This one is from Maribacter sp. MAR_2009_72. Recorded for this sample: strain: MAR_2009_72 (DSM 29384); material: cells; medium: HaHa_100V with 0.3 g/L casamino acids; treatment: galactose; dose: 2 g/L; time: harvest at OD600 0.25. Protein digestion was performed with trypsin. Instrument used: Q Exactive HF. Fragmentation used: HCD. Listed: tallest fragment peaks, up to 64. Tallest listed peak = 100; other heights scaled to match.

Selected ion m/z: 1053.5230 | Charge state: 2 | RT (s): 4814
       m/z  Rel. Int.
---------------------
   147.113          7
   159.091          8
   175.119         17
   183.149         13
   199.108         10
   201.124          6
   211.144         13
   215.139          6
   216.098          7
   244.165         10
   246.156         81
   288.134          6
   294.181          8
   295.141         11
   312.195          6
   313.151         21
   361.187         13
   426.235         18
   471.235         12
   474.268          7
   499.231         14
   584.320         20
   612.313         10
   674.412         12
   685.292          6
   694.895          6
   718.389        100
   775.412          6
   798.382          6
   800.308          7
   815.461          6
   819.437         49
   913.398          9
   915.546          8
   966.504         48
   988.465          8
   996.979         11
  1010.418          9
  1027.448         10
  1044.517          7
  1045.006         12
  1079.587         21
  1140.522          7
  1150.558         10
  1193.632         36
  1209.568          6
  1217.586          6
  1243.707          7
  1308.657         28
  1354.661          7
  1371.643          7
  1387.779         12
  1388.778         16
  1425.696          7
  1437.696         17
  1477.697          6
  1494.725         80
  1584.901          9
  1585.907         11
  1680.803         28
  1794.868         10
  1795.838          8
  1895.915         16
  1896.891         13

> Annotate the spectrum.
{"y1 +R": 175.119, "y2 +A": 246.156, "y3 +D": 361.187, "y4 +L": 474.268, "y6 +PF": 718.389, "y7 +T": 819.437, "y8 +F": 966.504, "y9 +L": 1079.587, "y10 +N": 1193.632, "y11 +D": 1308.657, "y12 +E": 1437.696, "y13 +G": 1494.725, "y14 +W": 1680.803, "y17^2 +PTN": 996.979, "b2 +IP": 211.144, "b3 +T": 312.195, "b4 +N": 426.235, "b5 +W": 612.313, "b7 +GE": 798.382, "b8 +D": 913.398, "b9 +N": 1027.448, "b10 +L": 1140.522, "y13-NH3": 1477.697, "y17-NH3^2": 988.465, "b3-H2O": 294.181, "b9-NH3": 1010.418, "a2": 183.149, "a5": 584.320, "prec-H2O^2": 1044.517, "prec-NH3^2": 1045.006, "internal-PT": 199.108, "internal-TN": 216.098, "internal-PTN-H2O": 295.141, "internal-PTN": 313.151, "internal-PTNW": 499.231, "internal-PTNWGE": 685.292, "imm W": 159.091}

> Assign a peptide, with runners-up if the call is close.
IPTNWGEDNLFTPFLDAR (0.99)

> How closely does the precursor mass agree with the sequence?
m/z calculated: 1053.5182. Resulting error: +4.6 ppm.

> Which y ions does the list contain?
y1, y2, y3, y4, y6, y7, y8, y9, y10, y11, y12, y13, y14 and y17.